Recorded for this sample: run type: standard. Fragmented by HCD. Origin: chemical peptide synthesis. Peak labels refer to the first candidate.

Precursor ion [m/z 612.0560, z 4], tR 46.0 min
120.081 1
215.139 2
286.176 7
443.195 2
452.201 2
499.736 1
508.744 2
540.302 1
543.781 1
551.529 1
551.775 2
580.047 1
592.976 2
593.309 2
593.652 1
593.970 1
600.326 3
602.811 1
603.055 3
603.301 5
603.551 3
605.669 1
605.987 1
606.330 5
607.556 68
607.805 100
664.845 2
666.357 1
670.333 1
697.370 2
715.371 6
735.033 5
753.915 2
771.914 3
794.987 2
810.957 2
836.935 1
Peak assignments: 607.805 = precursor-NH3++++, 607.556 = precursor-H2O++++, 286.176 = int LTA, 715.371 = y12++, 735.033 = y19+++, 771.914 = y13++, 600.326 = y10++, 215.139 = a2, 452.201 = b8++, 443.195 = b8-H2O++, 664.845 = y11++, 508.744 = b9++, 551.775 = y19++++ isotope, 120.081 = imm. F, 499.736 = b9-H2O++, 551.529 = y19++++, 666.357 = y5, 670.333 = b18+++, 543.781 = y9++
Leading candidate: ELGHAEHEITELTATFTKFDR
Conf.: 0.90
Mods: none
Precursor mass error: -0.9 ppm
Explained intensity: 85%
Cleavages seen: 8 of 20
Precursor neutral mass: 2444.195 Da
Order not shown by the fragments: E1-L2, G3-E8, T13-F16, T17-K18, F19-R21